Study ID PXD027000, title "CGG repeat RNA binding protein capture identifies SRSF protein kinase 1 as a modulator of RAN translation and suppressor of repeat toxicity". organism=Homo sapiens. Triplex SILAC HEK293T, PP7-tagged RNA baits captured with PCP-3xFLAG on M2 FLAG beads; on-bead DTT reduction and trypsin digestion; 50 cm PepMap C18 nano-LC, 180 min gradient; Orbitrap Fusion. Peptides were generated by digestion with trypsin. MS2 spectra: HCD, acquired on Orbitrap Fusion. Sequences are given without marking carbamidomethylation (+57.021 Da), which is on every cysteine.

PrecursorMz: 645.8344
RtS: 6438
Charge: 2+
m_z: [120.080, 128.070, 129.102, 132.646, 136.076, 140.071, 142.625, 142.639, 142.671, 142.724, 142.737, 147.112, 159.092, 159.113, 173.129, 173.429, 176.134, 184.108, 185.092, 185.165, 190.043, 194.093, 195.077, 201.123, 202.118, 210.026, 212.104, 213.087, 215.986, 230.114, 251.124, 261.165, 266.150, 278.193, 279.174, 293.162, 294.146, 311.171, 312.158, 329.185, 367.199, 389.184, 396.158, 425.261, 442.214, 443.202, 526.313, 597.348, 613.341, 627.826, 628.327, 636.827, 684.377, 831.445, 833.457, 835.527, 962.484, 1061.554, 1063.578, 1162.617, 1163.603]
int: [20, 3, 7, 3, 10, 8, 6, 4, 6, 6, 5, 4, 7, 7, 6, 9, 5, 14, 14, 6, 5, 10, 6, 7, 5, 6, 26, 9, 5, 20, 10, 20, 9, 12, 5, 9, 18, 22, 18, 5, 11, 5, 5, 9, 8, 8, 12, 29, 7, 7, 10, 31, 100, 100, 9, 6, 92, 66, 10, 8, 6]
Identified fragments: 278.193 y2 | 425.261 y3 | 526.313 y4 | 597.348 y5 | 684.377 y6 | 831.445 y7 | 962.484 y8 | 1061.554 y9 | 1162.617 y10 | 230.114 b2 | 329.185 b3 | 261.165 y2-NH3 | 212.104 b2-H2O | 213.087 b2-NH3 | 311.171 b3-H2O | 312.158 b3-NH3 | 442.214 b4-H2O | 443.202 b4-NH3 | 202.118 a2 | 636.827 parent-H2O++ | 173.129 TV-CO internal | 201.123 TV internal | 120.080 immonium F
Suggested sequence: QTVMFSATFPR(+6.02) (confidence 99%)
Mods: a heavy SILAC label on R11
Molecular formula: C52[13C]6H89N15O16S
Precursor error: +0.7 ppm
From protein: Probable ATP-dependent RNA helicase DDX46 (DDX46, Q7L014)
Organism: Homo sapiens
Precursor neutral mass: 1289.654 Da
Residues the ladder does not order: P10-R11